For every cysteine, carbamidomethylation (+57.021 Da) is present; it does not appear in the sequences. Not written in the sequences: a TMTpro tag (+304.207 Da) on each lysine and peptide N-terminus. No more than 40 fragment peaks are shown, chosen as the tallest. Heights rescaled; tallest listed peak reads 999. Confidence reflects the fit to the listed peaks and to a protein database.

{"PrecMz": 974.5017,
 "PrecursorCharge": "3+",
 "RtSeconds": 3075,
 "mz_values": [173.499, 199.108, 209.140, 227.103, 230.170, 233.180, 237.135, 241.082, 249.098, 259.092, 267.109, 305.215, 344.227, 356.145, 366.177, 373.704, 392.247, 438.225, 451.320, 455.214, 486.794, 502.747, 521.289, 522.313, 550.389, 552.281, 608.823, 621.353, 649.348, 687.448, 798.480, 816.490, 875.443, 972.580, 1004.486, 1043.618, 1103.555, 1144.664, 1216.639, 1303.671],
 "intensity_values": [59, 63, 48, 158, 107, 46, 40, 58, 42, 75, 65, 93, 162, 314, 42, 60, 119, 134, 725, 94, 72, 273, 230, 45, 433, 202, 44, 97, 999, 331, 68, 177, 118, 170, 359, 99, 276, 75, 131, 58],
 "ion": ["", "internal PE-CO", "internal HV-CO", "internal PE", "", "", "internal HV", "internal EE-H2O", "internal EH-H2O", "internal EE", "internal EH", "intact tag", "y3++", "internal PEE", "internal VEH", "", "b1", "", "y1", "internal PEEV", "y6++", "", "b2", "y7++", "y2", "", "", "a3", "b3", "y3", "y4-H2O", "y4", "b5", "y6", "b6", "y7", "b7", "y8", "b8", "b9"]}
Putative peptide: SEQPEEVLSSEEETAGVEHVK
Confidence: confident
PTMs: only the fixed ones
Calculated mass: 2920.4799 Da
Error: +1.2 ppm
Explained intensity: 86%
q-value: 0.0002
Organism: Rattus norvegicus
Residues whose order the peaks leave open: P4-E5, S10-E13, G16-V17

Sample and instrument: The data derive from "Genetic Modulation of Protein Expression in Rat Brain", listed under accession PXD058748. Species sampled: Rattus norvegicus. Sample conditions: material: whole brain. Protease for the digest: trypsin. The spectra come from Orbitrap Fusion, and fragmentation was by HCD.